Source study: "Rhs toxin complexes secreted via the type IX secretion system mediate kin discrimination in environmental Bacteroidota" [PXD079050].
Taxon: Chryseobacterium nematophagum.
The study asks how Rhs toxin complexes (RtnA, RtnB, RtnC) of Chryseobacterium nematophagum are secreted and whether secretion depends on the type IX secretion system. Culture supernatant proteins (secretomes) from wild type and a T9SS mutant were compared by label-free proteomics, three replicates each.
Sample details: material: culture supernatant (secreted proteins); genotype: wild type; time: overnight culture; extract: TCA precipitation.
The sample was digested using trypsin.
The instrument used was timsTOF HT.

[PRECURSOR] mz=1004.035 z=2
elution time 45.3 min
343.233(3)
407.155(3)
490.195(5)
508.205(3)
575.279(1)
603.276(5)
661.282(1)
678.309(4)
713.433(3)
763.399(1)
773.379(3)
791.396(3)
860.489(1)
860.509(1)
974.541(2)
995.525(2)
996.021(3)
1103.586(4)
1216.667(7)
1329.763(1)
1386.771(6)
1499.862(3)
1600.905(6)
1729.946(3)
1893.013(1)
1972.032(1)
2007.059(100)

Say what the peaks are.
343.23 [y3 +PVK]; 713.43 [y7]; 860.49 [y8 +F]; 974.54 [y9 +N]; 1103.59 [y10 +E]; 1216.67 [y11 +L]; 1329.76 [y12 +I]; 1386.77 [y13 +G]; 1499.86 [y14 +I]; 1600.91 [y15 +T]; 1729.95 [y16 +E]; 1893.01 [y17 +Y]; 407.16 [b3 +NYE]; 508.21 [b4 +T]; 678.31 [b6 +IG]; 791.40 [b7 +I]; 490.20 [b4-H2O]; 603.28 [b5-H2O]; 661.28 [b6-NH3]; 773.38 [b7-H2O]; 763.40 [a7]; 995.53 [precursor-NH3(2+)]; 2007.06 [precursor]; 996.02 [precursor-NH3(2+) M+1]

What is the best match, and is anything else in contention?
NYETIGILENFGGQKPVK [firm]

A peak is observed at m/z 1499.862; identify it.
m/z 1499.862 is due to y14, that is, the last 14 residues (IGILENFGGQKPVK), charge 1+.

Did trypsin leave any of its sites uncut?
Count: 0.

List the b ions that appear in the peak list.
b3, b4, b6 and b7.

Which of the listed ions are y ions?
y3, y7, y8, y9, y10, y11, y12, y13, y14, y15, y16 and y17.